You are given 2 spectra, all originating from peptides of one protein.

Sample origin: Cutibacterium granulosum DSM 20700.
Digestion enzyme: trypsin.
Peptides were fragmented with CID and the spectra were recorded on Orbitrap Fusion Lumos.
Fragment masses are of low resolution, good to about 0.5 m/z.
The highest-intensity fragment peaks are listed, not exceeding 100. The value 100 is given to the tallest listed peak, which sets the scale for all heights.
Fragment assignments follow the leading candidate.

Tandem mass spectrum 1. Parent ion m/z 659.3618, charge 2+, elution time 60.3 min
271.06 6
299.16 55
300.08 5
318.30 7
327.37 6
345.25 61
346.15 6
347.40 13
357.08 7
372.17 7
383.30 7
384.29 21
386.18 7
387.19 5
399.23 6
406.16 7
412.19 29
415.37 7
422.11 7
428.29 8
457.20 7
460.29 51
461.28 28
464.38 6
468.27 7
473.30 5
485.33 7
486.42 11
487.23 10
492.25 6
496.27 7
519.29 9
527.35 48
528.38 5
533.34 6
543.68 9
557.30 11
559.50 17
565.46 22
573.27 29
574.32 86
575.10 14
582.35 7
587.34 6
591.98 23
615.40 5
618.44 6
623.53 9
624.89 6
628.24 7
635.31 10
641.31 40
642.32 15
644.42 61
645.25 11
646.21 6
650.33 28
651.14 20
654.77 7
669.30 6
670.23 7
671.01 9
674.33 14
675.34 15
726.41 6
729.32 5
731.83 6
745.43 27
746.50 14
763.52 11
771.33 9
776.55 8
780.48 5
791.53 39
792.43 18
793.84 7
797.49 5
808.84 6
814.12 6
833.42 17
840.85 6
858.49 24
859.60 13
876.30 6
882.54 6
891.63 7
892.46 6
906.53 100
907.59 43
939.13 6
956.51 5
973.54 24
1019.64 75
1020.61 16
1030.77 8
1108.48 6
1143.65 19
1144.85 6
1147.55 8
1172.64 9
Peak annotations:
- y3 +GIR, 345.25
- y4 +D, 460.29
- y5 +L, 573.27
- y6 +A, 644.42
- y7 +F, 791.53
- y8 +D, 906.53
- y9 +I, 1019.64
- y10^2 +Q, 574.32
- b3 +VAQ, 299.16
- b4 +I, 412.19
- b5 +D, 527.35
- b6 +F, 674.33
- b7 +A, 745.43
- b8 +L, 858.49
- b9 +D, 973.54
- b11 +GI, 1143.65
- b9-NH3, 956.51
- a4, 384.29
- prec-H2O^2, 650.33
- b5+i, 528.38
- y6+i, 645.25
- b7+i, 746.50
- y7+i, 792.43
- b8+i, 859.60
- y8+i, 907.59
- y9+i, 1020.61
Putative peptide: VAQIDFALDGIR
ID confidence: 99%

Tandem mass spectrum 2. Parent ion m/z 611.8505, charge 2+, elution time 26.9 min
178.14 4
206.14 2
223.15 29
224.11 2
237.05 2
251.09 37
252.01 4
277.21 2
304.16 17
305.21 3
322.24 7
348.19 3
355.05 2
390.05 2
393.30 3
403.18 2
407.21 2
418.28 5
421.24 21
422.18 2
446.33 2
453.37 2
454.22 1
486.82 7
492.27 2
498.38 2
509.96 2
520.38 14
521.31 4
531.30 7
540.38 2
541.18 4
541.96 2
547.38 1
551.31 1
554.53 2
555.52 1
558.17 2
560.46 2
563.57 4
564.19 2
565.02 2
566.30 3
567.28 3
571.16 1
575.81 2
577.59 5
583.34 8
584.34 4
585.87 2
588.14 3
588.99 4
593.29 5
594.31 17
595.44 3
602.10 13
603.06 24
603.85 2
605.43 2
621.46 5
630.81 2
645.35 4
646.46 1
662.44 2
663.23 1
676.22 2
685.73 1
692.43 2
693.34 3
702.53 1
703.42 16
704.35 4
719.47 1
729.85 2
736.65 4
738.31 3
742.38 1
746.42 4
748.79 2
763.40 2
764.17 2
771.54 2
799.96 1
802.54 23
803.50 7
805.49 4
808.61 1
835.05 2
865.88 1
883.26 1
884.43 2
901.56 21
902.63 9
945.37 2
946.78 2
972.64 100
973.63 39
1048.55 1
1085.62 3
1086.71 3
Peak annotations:
- y3 +NER, 418.28
- y4 +I, 531.30
- y6 +TA, 703.42
- y7 +V, 802.54
- y8 +V, 901.56
- y9 +A, 972.64
- y9^2, 486.82
- y10 +I, 1085.62
- b2 +HI, 251.09
- b3 +A, 322.24
- b4 +V, 421.24
- b5 +V, 520.38
- b6 +T, 621.46
- b8 +AI, 805.49
- a2, 223.15
- a4, 393.30
- y2 or b3-H2O, 304.16
- prec-H2O^2, 603.06
- b4+i, 422.18
- b5+i, 521.31
- y6+i, 704.35
- y7+i, 803.50
- y8+i, 902.63
- y9+i, 973.63
Putative peptide: HIAVVTAINER
ID confidence: 99%

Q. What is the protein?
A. Fumarate hydratase class II (fumC, U1FE75).

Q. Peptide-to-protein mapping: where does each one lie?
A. HIAVVTAINER (151-161), VAQIDFALDGIR (207-218).

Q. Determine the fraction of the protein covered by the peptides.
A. 5% coverage, from 23 of 469 residues.